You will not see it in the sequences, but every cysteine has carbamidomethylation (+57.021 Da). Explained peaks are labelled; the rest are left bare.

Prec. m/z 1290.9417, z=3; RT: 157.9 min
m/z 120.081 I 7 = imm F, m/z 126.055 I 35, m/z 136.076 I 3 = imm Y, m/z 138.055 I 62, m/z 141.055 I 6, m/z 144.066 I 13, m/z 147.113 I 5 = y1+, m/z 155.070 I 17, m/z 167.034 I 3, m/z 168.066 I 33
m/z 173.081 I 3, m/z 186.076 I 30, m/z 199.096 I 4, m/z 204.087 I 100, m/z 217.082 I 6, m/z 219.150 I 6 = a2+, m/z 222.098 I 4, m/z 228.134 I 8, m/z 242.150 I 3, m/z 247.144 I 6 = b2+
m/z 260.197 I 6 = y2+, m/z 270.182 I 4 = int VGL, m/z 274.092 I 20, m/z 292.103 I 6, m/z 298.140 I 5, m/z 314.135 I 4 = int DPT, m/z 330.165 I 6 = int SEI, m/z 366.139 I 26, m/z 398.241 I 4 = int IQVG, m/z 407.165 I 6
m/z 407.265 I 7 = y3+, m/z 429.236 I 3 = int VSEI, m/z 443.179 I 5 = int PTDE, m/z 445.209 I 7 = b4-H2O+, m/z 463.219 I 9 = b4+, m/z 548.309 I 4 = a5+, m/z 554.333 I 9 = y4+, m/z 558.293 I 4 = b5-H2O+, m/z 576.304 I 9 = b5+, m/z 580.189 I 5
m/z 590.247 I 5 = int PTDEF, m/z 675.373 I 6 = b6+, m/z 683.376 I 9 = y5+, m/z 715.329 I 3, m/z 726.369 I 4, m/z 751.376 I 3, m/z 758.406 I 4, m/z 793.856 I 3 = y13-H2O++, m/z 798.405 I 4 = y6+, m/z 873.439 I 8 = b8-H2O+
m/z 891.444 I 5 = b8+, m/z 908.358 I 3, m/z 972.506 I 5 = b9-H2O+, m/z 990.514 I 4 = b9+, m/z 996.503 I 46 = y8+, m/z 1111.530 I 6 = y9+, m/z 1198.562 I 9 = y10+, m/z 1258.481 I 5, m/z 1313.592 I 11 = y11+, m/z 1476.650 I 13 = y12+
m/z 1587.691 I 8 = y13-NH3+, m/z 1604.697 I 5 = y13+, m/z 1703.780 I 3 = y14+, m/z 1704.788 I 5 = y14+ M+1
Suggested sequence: FVSEIVDTVYEDGDSIQVGLVQYN(deam)SDPTDEFFLK at M+1 (75%); else FVSEIVDTVYEDGDSIQ(deam)VGLVQYN(deam)SDPTDEFFLK (15%); else something else (10%)
The extra dalton could be deamidation or an isotope peak.
Source protein: Collagen alpha-3(VI) chain (COL6A3, P12111)
Protein's organism: Homo sapiens

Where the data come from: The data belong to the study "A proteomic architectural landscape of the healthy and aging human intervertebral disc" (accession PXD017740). The sample was taken from Homo sapiens. Enzymatic digestion was performed using trypsin. The instrument in this experiment was Orbitrap Fusion Lumos; ions were fragmented by HCD.